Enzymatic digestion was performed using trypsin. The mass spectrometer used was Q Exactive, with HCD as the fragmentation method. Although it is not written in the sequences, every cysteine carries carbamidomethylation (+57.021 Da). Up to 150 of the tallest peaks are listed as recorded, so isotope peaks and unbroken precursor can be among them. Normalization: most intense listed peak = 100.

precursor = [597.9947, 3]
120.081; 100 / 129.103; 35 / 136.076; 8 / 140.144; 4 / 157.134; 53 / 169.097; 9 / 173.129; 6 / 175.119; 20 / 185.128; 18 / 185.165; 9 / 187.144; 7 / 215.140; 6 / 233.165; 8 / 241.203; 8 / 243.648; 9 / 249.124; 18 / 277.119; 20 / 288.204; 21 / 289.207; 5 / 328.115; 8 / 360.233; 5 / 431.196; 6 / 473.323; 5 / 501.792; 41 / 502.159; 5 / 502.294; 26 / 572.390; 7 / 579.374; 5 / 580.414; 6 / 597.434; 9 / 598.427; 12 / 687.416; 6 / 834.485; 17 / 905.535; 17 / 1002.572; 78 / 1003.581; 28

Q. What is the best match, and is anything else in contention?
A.
#1 ALFEESIPAFDVLGKR	0.99

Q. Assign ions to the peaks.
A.
imm. F 120.081
a2 157.134
internal PA 169.097
y1 175.119
b2 185.128
internal FE-28 249.124
internal FE 277.119
y3 360.233
internal PAFD 431.196
y4 473.323
y9^2 501.792
y9^2+i 502.294
y5 572.390
y6 687.416
y7 834.485
y8 905.535
y9 1002.572
y9+i 1003.581

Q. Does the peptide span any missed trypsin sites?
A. 1: after K15.

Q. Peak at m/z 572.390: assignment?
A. The annotation at m/z 572.390 is y5, which stands for the last 5 residues (VLGKR), charge 1+.

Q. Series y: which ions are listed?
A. y1, y3, y4, y5, y6, y7, y8 and y9.

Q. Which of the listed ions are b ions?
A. b2.